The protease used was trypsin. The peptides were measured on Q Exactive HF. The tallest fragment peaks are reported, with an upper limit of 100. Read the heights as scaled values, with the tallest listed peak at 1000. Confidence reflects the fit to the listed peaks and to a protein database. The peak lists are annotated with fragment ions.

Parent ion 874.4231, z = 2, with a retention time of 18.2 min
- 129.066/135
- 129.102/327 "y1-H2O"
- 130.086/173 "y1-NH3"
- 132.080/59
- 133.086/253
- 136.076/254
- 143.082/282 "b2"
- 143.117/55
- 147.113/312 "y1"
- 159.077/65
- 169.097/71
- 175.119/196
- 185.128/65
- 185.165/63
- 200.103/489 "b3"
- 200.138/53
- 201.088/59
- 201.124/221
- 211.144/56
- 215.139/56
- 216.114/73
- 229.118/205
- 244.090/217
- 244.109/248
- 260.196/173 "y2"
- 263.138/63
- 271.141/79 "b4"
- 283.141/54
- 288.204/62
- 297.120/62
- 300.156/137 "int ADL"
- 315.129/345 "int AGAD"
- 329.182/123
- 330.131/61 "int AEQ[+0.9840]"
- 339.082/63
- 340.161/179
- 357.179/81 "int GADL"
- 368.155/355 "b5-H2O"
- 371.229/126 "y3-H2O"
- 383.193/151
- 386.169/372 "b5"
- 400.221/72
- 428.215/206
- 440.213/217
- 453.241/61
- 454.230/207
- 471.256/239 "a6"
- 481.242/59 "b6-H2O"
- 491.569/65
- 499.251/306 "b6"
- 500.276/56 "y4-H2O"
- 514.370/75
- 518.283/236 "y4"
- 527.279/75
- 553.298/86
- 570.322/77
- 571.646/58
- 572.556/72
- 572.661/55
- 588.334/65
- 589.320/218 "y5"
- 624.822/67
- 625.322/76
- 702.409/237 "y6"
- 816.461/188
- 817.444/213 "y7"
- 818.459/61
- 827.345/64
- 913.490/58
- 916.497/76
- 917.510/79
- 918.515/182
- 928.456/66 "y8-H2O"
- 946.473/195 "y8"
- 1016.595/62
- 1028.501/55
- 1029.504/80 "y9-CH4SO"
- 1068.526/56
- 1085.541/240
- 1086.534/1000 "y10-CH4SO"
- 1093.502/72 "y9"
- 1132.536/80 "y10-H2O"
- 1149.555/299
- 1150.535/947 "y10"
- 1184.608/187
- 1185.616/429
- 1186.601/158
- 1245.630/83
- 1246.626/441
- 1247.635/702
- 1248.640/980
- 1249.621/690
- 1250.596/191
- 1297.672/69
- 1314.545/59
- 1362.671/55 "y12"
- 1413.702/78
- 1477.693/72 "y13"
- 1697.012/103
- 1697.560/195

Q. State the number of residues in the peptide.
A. 17 residues.

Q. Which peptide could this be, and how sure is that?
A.
  AAGADLVGM[+15.9949]EDLAEQ[+0.9840]IK (near certain)

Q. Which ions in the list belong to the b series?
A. b2, b3, b4, b5 and b6.

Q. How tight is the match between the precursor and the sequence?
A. The calculated value is m/z 874.4246, and the resulting error is -1.7 ppm.